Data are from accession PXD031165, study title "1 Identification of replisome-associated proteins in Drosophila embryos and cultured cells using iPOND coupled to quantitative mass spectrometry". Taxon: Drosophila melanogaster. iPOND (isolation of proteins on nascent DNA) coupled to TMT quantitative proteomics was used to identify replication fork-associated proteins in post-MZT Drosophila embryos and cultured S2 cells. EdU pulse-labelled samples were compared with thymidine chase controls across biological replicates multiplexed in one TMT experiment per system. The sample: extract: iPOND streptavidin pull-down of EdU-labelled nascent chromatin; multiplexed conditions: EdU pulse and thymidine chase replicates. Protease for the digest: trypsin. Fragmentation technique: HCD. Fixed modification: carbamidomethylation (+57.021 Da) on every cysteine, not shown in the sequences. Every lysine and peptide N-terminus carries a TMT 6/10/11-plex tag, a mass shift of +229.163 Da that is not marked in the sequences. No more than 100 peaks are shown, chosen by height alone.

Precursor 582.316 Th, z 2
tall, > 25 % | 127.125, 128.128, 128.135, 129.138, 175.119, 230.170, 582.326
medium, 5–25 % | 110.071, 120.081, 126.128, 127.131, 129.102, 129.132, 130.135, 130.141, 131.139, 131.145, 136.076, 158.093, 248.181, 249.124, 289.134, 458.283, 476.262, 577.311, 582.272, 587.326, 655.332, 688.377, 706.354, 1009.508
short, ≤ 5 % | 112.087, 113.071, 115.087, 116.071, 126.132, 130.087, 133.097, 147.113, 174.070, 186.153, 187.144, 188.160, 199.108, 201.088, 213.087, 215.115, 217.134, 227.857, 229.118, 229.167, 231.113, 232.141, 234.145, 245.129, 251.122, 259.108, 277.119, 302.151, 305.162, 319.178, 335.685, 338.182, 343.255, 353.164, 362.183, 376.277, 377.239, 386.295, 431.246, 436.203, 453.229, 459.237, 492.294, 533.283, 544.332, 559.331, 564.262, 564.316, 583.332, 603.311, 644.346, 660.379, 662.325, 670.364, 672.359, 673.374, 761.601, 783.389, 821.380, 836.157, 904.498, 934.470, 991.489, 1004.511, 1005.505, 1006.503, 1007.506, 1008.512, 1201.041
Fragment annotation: immonium R-NH3 = 112.087; immonium F = 120.081; tag reporter = 126.128; tag reporter = 126.132; tag reporter = 127.125; tag reporter = 127.131; tag reporter = 128.128; tag reporter = 128.135; tag reporter = 129.132; tag reporter = 129.138; tag reporter = 130.135; tag reporter = 130.141; tag reporter = 131.139; tag reporter = 131.145; y_1-NH3+ = 158.093; y_1+ = 175.119; y_2-NH3+ = 215.115; tag ion = 230.170; y_2+ = 232.141; internal-PFG = 302.151; b_1+ = 343.255; y_3-NH3+ = 362.183; b_2+ = 458.283; y_4-NH3+ = 459.237; y_4+ = 476.262; a_3+ = 559.331; y_5+ = 577.311; b_3+ = 587.326; a_4+ = 660.379; b_4-H2O+ = 670.364; b_4+ = 688.377; y_6+ = 706.354; y_7+ = 821.380
Putative peptide: LDETPFGR
How sure: 99%
Backbone bonds with an ion: 6 of 7 | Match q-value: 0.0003 | Precursor neutral mass: 1162.617 Da | Order not fixed by the main ion series: P5-F6